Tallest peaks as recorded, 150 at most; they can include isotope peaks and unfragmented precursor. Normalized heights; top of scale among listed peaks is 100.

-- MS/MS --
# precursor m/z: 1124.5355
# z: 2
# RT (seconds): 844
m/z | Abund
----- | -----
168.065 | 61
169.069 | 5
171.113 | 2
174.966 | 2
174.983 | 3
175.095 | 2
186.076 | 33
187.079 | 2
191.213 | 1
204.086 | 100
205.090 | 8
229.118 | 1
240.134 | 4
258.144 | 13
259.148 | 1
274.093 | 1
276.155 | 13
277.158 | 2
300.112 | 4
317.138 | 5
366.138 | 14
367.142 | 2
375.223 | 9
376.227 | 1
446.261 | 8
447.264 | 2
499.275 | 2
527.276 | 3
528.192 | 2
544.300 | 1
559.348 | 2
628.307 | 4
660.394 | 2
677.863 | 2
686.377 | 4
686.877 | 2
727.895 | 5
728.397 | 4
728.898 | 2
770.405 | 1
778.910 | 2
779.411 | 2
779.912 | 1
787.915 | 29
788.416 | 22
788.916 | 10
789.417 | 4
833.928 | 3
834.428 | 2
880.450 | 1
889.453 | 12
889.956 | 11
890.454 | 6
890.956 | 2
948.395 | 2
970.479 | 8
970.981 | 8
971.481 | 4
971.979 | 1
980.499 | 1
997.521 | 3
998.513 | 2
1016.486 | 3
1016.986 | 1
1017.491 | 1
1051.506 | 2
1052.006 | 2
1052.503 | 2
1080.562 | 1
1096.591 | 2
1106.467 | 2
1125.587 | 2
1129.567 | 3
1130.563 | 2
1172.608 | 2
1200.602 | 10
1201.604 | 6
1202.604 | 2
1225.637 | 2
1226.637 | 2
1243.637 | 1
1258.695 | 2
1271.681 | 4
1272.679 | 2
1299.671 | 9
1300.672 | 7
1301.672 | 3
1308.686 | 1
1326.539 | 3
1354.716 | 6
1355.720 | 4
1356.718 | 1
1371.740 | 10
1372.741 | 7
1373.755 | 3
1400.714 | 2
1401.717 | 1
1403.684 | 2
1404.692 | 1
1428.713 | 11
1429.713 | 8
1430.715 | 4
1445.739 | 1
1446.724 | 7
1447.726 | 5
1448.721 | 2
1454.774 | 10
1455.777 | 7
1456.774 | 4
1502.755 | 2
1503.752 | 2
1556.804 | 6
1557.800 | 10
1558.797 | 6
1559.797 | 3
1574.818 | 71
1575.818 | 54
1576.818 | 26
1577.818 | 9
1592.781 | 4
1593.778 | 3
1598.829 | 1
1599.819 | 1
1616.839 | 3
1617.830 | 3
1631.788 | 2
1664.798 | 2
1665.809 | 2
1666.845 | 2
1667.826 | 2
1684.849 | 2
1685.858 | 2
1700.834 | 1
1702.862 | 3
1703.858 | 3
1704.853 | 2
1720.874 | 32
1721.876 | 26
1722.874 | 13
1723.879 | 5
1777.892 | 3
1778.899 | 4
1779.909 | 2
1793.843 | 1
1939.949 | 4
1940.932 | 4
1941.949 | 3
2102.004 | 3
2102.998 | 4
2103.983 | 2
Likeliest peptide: C(+57.02)RPIN(+876.32)ATLAVEK (prob. 90%)
Calculated mass: 2247.0563 Da; Mass error: +0.1 ppm; Matched intensity: 72%; Bonds covered: 8 of 11; Measured neutral mass: 2247.056 Da; Residues whose order the peaks leave open: C1-R2, P3-I4, N5-A6
Peak identities: y2+ (276.155) | y3+ (375.223) | y4+ (446.261) | y5+ (559.348) | y6+ (660.394) | b2+ (317.138) | b4+ (527.276) | b9+ (997.521) | b10+ (1096.591) | b11+ (1225.637) | y2-H2O+ (258.144) | b2-NH3+ (300.112) | b9-NH3+ (980.499) | HexNAc-2H2O oxonium (168.065) | HexNAc-H2O oxonium (186.076) | HexNAc oxonium (204.086) | HexHexNAc oxonium (366.138) | Hex2HexNAc oxonium (528.192) | Y0++ (686.377) | Y1++ (787.915) | Y2++ (889.453) | Y3++ (970.479) | Y4++ (1051.506) | Y0+ (1371.740) | Y1+ (1574.818) | Y1+Fuc+ (1720.874) | Y2+ (1777.892) | Y3+ (1939.949) | Y4+ (2102.004) | int AV (171.113) | int VE (229.118) | HexNAc-2H2O oxonium 13C (169.069) | HexNAc-H2O oxonium 13C (187.079) | HexNAc oxonium 13C (205.090) | y2-H2O+ 13C (259.148) | y2+ 13C (277.158) | HexHexNAc oxonium 13C (367.142) | y3+ 13C (376.227) | y4+ 13C (447.264) | Y0++ 13C (686.877) | Y1++ 13C (788.416) | Y1++ 13C2 (788.916) | Y1++ 13C3 (789.417) | Y2++ 13C (889.956) | Y2++ 13C2 (890.454) | Y2++ 13C3 (890.956) | Y3++ 13C (970.981) | Y3++ 13C2 (971.481) | Y3++ 13C3 (971.979) | Y4++ 13C (1052.006) | Y4++ 13C2 (1052.503) | b11+ 13C (1226.637) | Y0+ 13C (1372.741) | Y0+ 13C2 (1373.755) | Y1+ 13C (1575.818) | Y1+ 13C2 (1576.818) | Y1+ 13C3 (1577.818) | Y1+Fuc+ 13C (1721.876) | Y1+Fuc+ 13C2 (1722.874) | Y1+Fuc+ 13C3 (1723.879) | Y2+ 13C (1778.899) | Y2+ 13C2 (1779.909) | Y4+ 13C (2102.998) | Y4+ 13C2 (2103.983)

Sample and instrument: The sample originates from Homo sapiens. The enzyme used for digestion was trypsin. Tandem mass spectra were obtained on Q Exactive by means of HCD fragmentation.